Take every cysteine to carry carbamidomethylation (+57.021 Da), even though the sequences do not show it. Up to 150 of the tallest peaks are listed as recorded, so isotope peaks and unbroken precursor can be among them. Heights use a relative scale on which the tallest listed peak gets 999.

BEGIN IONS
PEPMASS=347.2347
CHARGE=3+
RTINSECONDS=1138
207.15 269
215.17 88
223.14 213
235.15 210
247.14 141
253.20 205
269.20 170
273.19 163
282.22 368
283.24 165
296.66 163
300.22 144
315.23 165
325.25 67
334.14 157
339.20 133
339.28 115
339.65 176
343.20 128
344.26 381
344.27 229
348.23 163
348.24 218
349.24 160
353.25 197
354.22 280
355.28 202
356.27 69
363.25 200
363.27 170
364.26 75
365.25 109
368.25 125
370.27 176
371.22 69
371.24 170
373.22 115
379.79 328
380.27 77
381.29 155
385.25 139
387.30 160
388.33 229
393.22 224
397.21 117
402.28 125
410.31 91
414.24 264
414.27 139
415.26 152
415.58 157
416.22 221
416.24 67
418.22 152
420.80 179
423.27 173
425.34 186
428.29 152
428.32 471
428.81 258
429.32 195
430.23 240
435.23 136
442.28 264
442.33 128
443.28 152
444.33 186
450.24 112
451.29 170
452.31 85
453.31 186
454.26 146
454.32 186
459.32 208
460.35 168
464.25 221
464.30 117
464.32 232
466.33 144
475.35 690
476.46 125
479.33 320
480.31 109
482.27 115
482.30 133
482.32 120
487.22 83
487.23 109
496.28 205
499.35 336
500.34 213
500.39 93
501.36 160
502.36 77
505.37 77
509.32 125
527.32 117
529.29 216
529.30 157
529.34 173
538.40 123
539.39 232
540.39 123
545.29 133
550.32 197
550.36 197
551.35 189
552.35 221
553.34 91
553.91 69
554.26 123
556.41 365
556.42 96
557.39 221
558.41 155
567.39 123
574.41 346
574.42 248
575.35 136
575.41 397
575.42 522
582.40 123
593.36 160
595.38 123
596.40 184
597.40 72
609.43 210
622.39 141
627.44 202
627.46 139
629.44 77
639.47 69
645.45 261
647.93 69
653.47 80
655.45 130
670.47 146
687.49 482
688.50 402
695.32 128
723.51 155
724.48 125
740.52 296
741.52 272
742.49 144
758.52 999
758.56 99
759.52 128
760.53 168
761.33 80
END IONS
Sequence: IAPALVSKKL
Conf.: 0.99
Formula: C49H90N12O12; Theoretical neutral mass: 1038.6801 Da; Matched intensity: 18%; Backbone bonds with an ion: 6 of 9; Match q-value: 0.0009; Source protein: Alpha-enolase (ENO1, P06733); Residues: 73-82; Taxon: Homo sapiens; Termini: one end was not made by the enzyme
Explained peaks:
388.33,y3
475.35,y4
574.41,y5
687.49,y6
344.26,y6++
758.52,y7
379.79,y7++
428.32,y8++
282.22,b3
353.25,b4
466.33,b5
325.25,a4
476.46,y4 iso1

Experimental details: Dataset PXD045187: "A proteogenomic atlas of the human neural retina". Sampled organism(s): Homo sapiens. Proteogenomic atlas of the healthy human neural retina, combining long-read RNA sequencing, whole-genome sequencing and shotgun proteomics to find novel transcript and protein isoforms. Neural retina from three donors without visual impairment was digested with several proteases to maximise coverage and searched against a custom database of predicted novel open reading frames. Retina homogenised, reduced/alkylated, in-solution digestion with trypsin, chymotrypsin or LysC+AspN; Evosep One C18 (30 samples/day), timsTOF Pro 2, positive mode dda-PASEF. The digestion used chymotrypsin. Run on timsTOF Pro 2. Fragment tolerance: 0.5 m/z.